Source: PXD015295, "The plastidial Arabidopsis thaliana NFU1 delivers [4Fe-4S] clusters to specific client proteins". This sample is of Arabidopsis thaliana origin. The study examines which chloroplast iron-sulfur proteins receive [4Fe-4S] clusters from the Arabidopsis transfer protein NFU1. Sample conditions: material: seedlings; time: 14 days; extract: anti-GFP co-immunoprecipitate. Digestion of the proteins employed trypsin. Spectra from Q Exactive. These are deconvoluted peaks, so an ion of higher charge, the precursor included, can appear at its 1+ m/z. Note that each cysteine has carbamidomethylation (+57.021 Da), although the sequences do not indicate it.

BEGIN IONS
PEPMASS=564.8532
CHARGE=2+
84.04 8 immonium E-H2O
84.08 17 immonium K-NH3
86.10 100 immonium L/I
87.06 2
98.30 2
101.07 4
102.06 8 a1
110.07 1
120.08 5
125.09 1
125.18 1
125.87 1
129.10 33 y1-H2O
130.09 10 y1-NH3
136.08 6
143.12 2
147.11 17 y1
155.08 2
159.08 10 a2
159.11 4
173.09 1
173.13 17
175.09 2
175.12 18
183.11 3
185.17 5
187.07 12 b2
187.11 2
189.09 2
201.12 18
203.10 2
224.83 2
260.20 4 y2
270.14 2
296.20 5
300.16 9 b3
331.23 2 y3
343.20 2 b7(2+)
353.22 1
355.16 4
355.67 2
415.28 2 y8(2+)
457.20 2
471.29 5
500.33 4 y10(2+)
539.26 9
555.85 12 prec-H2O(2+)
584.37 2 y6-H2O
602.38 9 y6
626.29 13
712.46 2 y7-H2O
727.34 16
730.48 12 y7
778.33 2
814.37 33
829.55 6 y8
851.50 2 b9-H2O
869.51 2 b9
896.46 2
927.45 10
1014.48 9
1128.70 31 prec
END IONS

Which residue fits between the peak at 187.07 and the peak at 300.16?
That is a gap of 113.09, so it matches leucine or isoleucine (L/I) (residue mass 113.08).

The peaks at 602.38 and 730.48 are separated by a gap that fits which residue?
They sit 128.10 apart, and that matches lysine (K) (residue mass 128.09).

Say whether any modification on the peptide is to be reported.
Modifications to report: none.

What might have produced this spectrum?
EGLVKGTLALK
Estimated confidence: 99%
Other possibilities: -

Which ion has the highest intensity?
m/z: 86.10 | Ion: immonium L/I | Description: the immonium ion of leucine or isoleucine